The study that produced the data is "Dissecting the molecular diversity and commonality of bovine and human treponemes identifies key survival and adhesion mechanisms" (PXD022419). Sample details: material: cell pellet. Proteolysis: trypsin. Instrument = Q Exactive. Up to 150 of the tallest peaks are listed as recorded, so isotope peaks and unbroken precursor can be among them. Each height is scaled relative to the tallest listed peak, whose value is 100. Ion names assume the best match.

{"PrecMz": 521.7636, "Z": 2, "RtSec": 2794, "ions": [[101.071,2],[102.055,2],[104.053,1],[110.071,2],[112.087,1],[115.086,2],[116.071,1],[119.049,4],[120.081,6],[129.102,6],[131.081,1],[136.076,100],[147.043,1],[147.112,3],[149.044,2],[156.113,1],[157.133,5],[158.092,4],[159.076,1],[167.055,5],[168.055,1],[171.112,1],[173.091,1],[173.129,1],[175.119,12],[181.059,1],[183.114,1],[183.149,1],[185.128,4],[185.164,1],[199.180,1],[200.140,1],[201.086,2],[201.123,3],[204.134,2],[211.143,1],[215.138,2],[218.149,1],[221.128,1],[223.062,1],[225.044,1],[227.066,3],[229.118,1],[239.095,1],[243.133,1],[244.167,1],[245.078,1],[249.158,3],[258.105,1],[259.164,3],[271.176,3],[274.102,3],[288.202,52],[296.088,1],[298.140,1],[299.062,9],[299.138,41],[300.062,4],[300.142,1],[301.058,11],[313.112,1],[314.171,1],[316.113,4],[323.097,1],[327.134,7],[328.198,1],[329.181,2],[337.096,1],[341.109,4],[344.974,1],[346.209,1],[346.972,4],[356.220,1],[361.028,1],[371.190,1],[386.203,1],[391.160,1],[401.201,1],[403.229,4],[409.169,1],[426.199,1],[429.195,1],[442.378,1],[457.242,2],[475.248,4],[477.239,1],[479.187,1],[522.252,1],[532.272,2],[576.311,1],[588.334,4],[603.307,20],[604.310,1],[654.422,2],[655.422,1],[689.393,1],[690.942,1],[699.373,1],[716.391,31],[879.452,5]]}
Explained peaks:
102.06  E immonium
112.09  R-17 immonium
136.08  Y immonium
157.13  int IA-28
158.09  y(1)-17
173.09  int AE-28
175.12  y(1)
185.13  int IA
201.09  int AE
201.12  int DL-28
227.07  int ED-18
229.12  int DL
245.08  int ED
271.18  y(2)-17
288.20  y(2)
299.14  a(2)
300.14  a(2) isotope
314.17  int IAE
316.11  int AED
327.13  b(2)
386.20  y(3)-17
403.23  y(3)
429.20  int IAED
532.27  y(4)
603.31  y(5)
604.31  y(5) isotope
716.39  y(6)
879.45  y(7)
Match: YYIAEDLR - very strong
Modifications: none
Intensity explained: 70%
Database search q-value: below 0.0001
Protein match: DegT/DnrJ/EryC1/StrS aminotransferase family protein (HMPREF9195_00277, A0AA87NN55)